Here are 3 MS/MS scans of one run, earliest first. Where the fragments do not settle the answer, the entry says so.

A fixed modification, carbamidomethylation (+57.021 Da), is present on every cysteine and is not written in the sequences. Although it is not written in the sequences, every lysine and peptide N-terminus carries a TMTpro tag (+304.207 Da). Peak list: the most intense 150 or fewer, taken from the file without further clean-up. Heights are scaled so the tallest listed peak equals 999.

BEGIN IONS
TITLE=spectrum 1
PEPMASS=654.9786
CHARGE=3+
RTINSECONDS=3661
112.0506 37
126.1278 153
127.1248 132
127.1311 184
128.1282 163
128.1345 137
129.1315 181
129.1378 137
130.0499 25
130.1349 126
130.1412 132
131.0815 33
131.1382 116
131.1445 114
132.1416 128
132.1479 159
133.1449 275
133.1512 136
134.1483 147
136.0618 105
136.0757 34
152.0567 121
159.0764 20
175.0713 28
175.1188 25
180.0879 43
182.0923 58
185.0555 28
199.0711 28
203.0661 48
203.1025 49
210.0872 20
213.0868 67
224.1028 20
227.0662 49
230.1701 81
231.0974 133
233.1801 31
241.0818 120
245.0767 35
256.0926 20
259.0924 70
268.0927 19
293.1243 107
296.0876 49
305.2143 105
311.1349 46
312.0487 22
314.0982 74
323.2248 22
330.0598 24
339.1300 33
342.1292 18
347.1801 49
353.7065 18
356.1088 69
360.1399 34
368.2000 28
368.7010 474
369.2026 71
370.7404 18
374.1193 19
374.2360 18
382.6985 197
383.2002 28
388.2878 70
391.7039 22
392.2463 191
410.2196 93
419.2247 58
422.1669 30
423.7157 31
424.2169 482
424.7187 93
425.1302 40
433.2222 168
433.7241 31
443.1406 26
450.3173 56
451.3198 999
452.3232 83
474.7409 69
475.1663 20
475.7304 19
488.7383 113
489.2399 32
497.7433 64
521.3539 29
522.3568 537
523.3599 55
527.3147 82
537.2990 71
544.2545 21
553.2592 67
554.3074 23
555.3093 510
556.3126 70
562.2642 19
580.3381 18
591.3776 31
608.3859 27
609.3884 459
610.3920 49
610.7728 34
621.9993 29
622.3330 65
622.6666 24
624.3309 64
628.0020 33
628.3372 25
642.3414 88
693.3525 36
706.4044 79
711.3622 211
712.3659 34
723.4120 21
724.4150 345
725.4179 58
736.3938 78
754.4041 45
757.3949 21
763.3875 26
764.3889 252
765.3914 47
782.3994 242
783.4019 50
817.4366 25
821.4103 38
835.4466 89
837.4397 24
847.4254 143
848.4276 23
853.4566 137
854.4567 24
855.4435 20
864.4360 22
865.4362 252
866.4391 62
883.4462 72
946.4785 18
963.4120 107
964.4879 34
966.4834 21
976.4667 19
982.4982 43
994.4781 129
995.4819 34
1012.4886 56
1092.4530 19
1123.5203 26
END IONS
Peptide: SYSS(+79.97)ATEEDSAK
Match confidence: secure
Monoisotopic mass: 1961.9116 Da | Bond coverage: 9 of 11 | Species: Mus musculus | Neutral mass: 1961.914 Da
Fragment annotation:
| m/z | ion |
|---|---|
| 126.1278 | tag reporter |
| 127.1248 | tag reporter |
| 127.1311 | tag reporter |
| 128.1282 | tag reporter |
| 128.1345 | tag reporter |
| 129.1315 | tag reporter |
| 129.1378 | tag reporter |
| 130.1349 | tag reporter |
| 130.1412 | tag reporter |
| 131.0815 | internal SA-CO |
| 131.1382 | tag reporter |
| 131.1445 | tag reporter |
| 132.1416 | tag reporter |
| 132.1479 | tag reporter |
| 133.1449 | tag reporter |
| 133.1512 | tag reporter |
| 134.1483 | tag reporter |
| 136.0757 | imm(Y) |
| 159.0764 | internal SA |
| 175.0713 | internal DS-CO |
| 185.0555 | internal DS-H2O |
| 203.0661 | internal DS |
| 203.1025 | internal TE-CO |
| 213.0868 | internal TE-H2O |
| 227.0662 | internal ED-H2O |
| 231.0974 | internal TE |
| 241.0818 | internal EE-H2O |
| 245.0767 | internal ED |
| 259.0924 | internal EE |
| 305.2143 | whole tag |
| 342.1292 | internal TEE-H2O |
| 353.7065 | y4-H2O++ |
| 356.1088 | internal EED-H2O |
| 360.1399 | internal TEE |
| 374.1193 | internal EED |
| 392.2463 | b1 |
| 451.3198 | y1 |
| 452.3232 | y1 isotope |
| 475.1663 | internal TEED |
| 522.3568 | y2 |
| 523.3599 | y2 isotope |
| 527.3147 | a2 |
| 537.2990 | b2-H2O |
| 555.3093 | b2 |
| 556.3126 | b2 isotope |
| 591.3776 | y3-H2O |
| 609.3884 | y3 |
| 610.3920 | y3 isotope |
| 624.3309 | b3-H2O |
| 642.3414 | b3 |
| 706.4044 | y4-H2O |
| 711.3622 | b4-H3PO4 |
| 712.3659 | b4-H3PO4 isotope |
| 724.4150 | y4 |
| 725.4179 | y4 isotope |
| 782.3994 | b5-H3PO4 |
| 783.4019 | b5-H3PO4 isotope |
| 835.4466 | y5-H2O |
| 853.4566 | y5 |
| 854.4567 | y5 isotope |
| 883.4462 | b6-H3PO4 |
| 963.4120 | b6-H2O |
| 964.4879 | y6-H2O |
| 982.4982 | y6 |
| 1012.4886 | b7-H3PO4 |
| 1092.4530 | b7-H2O |

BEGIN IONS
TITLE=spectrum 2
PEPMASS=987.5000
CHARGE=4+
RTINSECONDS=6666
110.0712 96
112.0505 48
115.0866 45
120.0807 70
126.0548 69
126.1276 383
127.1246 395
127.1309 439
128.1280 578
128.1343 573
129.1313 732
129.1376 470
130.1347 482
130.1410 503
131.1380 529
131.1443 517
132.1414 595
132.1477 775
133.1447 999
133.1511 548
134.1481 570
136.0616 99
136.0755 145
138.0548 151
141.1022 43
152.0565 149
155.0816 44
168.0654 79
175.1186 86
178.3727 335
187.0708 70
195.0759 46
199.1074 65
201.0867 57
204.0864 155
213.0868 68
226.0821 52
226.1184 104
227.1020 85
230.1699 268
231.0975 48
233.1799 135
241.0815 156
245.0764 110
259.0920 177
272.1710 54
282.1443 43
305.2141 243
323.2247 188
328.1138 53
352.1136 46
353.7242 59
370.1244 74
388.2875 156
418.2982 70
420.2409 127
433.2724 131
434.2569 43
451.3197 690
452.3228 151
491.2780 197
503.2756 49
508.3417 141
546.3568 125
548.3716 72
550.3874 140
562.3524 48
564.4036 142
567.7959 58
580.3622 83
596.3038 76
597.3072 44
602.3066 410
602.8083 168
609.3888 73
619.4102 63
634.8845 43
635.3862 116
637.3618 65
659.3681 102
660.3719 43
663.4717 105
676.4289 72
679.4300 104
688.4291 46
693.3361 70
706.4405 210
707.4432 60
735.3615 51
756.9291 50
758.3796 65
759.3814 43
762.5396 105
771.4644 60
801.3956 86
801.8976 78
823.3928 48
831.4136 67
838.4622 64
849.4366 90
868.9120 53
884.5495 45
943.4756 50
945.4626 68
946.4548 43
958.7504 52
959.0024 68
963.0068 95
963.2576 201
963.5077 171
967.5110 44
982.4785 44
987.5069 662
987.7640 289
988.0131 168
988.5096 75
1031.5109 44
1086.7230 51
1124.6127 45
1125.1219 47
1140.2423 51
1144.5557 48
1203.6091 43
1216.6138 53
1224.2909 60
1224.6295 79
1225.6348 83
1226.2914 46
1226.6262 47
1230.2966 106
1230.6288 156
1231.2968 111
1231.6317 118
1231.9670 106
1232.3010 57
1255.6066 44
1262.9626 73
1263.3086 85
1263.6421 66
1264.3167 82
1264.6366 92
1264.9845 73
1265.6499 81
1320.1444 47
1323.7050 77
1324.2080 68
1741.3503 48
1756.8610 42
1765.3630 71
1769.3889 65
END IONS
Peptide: QGFPDRES(+79.97)PVSDLTSTGLYQDKQEEK
Match confidence: secure
Monoisotopic mass: 3945.9819 Da | Bond coverage: 12 of 25 | Species: Mus musculus | Neutral mass: 3945.971 Da
Fragment annotation:
| m/z | ion |
|---|---|
| 120.0807 | imm(F) |
| 126.1276 | tag reporter |
| 127.1246 | tag reporter |
| 127.1309 | tag reporter |
| 128.1280 | tag reporter |
| 128.1343 | tag reporter |
| 129.1313 | tag reporter |
| 129.1376 | tag reporter |
| 130.1347 | tag reporter |
| 130.1410 | tag reporter |
| 131.1380 | tag reporter |
| 131.1443 | tag reporter |
| 132.1414 | tag reporter |
| 132.1477 | tag reporter |
| 133.1447 | tag reporter |
| 133.1511 | tag reporter |
| 134.1481 | tag reporter |
| 136.0755 | imm(Y) |
| 305.2141 | whole tag |
| 433.2724 | b1 |
| 451.3197 | y1 |
| 452.3228 | y1 isotope |
| 503.2756 | b6++ |
| 562.3524 | y2-H2O |
| 567.7959 | b7++ |
| 580.3622 | y2 |
| 602.3066 | b8-H3PO4++ |
| 602.8083 | b8-H3PO4++ isotope |
| 635.3862 | y5++ |
| 637.3618 | b3 |
| 756.9291 | y7++ |
| 801.3956 | b12-H3PO4++ |
| 801.8976 | b12-H3PO4++ isotope |
| 838.4622 | y8++ |
| 849.4366 | b5 |
| 963.0068 | precursor-H3PO4++++ |
| 963.2576 | precursor-H3PO4++++ isotope |
| 963.5077 | precursor-H3PO4++++ 2nd isotope |
| 987.5069 | precursor++++ |
| 987.7640 | precursor++++ isotope |
| 988.0131 | precursor++++ 2nd isotope |
| 1124.6127 | y14++ |
| 1125.1219 | y14++ isotope |
| 1203.6091 | b8-H3PO4 |
| 1323.7050 | y18++ |
| 1324.2080 | y18++ isotope |

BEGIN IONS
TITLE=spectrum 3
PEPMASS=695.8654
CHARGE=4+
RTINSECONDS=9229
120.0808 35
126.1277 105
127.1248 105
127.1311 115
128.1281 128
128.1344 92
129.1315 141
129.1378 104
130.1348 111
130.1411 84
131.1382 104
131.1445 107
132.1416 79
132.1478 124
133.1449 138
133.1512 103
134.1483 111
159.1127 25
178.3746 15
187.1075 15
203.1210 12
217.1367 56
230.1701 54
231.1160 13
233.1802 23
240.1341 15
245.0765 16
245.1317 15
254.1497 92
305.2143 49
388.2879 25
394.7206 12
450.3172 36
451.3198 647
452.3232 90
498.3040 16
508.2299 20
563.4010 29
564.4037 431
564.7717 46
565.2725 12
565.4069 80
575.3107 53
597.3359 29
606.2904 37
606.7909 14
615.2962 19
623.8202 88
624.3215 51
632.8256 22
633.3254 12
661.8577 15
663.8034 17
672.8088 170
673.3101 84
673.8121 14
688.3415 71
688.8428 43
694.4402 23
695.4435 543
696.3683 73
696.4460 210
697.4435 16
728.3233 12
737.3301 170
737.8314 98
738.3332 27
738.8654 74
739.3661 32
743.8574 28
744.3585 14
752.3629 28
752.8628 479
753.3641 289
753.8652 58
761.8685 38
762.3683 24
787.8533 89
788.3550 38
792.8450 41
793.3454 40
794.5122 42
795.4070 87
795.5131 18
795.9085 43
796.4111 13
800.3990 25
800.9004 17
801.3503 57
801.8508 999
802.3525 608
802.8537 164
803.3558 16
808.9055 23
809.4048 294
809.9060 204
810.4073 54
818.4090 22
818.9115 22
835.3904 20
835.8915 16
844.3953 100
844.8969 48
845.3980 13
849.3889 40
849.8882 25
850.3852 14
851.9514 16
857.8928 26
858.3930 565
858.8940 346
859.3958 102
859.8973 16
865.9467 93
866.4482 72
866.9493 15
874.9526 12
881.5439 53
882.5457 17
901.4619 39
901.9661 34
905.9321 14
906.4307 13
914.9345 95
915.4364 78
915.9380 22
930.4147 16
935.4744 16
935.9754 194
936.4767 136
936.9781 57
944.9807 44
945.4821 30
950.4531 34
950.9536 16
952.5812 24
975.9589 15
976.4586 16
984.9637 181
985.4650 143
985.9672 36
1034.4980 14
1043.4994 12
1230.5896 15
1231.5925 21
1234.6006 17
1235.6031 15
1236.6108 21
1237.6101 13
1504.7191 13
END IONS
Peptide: S(+79.97)NSGRELTDEEILASVMIK
Match confidence: uncertain
Runners-up: SNS(+79.97)GRELTDEEILASVMIK - uncertain
The peaks do not settle the modification site.
Species: Mus musculus | Neutral mass: 2779.432 Da
Fragment annotation for the leading candidate:
| m/z | ion |
|---|---|
| 126.1277 | tag reporter |
| 127.1248 | tag reporter |
| 127.1311 | tag reporter |
| 128.1281 | tag reporter |
| 128.1344 | tag reporter |
| 129.1315 | tag reporter |
| 129.1378 | tag reporter |
| 130.1348 | tag reporter |
| 130.1411 | tag reporter |
| 131.1382 | tag reporter |
| 131.1445 | tag reporter |
| 132.1416 | tag reporter |
| 132.1478 | tag reporter |
| 133.1449 | tag reporter |
| 133.1512 | tag reporter |
| 134.1483 | tag reporter |
| 159.1127 | internal SV-CO |
| 187.1075 | internal SV |
| 203.1210 | internal VM-CO |
| 217.1367 | internal MI-CO |
| 231.1160 | internal VM |
| 245.0765 | internal DE |
| 245.1317 | internal MI |
| 305.2143 | whole tag |
| 394.7206 | b5-H3PO4++ |
| 451.3198 | y1 |
| 452.3232 | y1 isotope |
| 508.2299 | b6++ |
| 564.4037 | y2 |
| 564.7717 | b7++ |
| 565.2725 | b7++ isotope |
| 565.4069 | y2 isotope |
| 575.3107 | b3-H3PO4 |
| 606.2904 | b8-H2O++ |
| 606.7909 | b8-H2O++ isotope |
| 615.2962 | b8++ |
| 623.8202 | b9-H3PO4++ |
| 624.3215 | b9-H3PO4++ isotope |
| 663.8034 | b9-H2O++ |
| 672.8088 | b9++ |
| 673.3101 | b9++ isotope |
| 673.8121 | b9++ 2nd isotope |
| 688.3415 | b10-H3PO4++ |
| 688.8428 | b10-H3PO4++ isotope |
| 728.3233 | b10-H2O++ |
| 737.3301 | b10++ |
| 737.8314 | b10++ isotope |
| 738.3332 | b10++ 2nd isotope |
| 752.8628 | b11-H3PO4++ |
| 753.3641 | b11-H3PO4++ isotope |
| 753.8652 | b11-H3PO4++ 2nd isotope |
| 792.8450 | b11-H2O++ |
| 793.3454 | b11-H2O++ isotope |
| 794.5122 | y4 |
| 795.5131 | y4 isotope |
| 801.8508 | b11++ |
| 802.3525 | b11++ isotope |
| 802.8537 | b11++ 2nd isotope |
| 803.3558 | b11++ 3rd isotope |
| 809.4048 | b12-H3PO4++ |
| 809.9060 | b12-H3PO4++ isotope |
| 810.4073 | b12-H3PO4++ 2nd isotope |
| 849.3889 | b12-H2O++ |
| 849.8882 | b12-H2O++ isotope |
| 850.3852 | b12-H2O++ 2nd isotope |
| 858.3930 | b12++ |
| 858.8940 | b12++ isotope |
| 859.3958 | b12++ 2nd isotope |
| 859.8973 | b12++ 3rd isotope |
| 865.9467 | b13-H3PO4++ |
| 866.4482 | b13-H3PO4++ isotope |
| 866.9493 | b13-H3PO4++ 2nd isotope |
| 881.5439 | y5 |
| 882.5457 | y5 isotope |
| 901.4619 | b14-H3PO4++ |
| 901.9661 | b14-H3PO4++ isotope |
| 905.9321 | b13-H2O++ |
| 906.4307 | b13-H2O++ isotope |
| 914.9345 | b13++ |
| 915.4364 | b13++ isotope |
| 915.9380 | b13++ 2nd isotope |
| 944.9807 | b15-H3PO4++ |
| 945.4821 | b15-H3PO4++ isotope |
| 950.4531 | b14++ |
| 950.9536 | b14++ isotope |
| 952.5812 | y6 |
| 984.9637 | b15-H2O++ |
| 985.4650 | b15-H2O++ isotope |
| 985.9672 | b15-H2O++ 2nd isotope |
| 1034.4980 | b16-H2O++ |
| 1043.4994 | b16++ |
| 1504.7191 | b11-H3PO4 |

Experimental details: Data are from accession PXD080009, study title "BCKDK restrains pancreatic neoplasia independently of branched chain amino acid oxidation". Material from Mus musculus was analysed. Experimental condition: material: pancreas tissue; extract: phosphopeptide enrichment (Fe-NTA). The protein sample was treated with trypsin for digestion. MS instrument: Orbitrap Fusion Lumos | fragmentation: HCD.